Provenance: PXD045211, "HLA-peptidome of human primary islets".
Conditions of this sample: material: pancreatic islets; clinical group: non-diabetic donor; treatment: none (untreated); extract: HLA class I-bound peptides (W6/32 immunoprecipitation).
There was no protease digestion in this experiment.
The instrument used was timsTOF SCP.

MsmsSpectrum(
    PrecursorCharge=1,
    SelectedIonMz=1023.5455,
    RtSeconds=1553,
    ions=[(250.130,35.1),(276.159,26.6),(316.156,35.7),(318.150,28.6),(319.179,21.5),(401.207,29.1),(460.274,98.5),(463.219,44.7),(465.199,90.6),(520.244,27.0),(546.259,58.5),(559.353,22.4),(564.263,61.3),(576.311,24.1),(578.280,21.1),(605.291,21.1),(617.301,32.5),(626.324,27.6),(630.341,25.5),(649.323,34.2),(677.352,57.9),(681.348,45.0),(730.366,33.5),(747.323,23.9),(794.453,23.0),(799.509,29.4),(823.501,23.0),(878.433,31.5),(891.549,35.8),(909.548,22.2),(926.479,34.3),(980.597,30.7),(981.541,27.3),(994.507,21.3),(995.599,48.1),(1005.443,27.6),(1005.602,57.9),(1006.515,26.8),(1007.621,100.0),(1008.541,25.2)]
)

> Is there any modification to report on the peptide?
No, none to report.

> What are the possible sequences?
TFSEVLAEK (probable); TLADYLAKE (unlikely)

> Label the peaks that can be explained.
{"y2": 276.159, "int(SEV)": 316.156, "y4": 460.274, "int(FSEV)": 463.219, "b4": 465.199, "b5-H2O": 546.259, "y5": 559.353, "b5": 564.263, "b6": 677.352, "b7-H2O": 730.366, "parent-NH3": 1006.515}

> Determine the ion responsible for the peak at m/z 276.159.
Peak m/z 276.159 -> y2: the last 2 residues (EK), charge 1+.

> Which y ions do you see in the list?
y2, y4 and y5.

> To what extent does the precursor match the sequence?
The expected m/z is 1023.5357, making the error +9.6 ppm.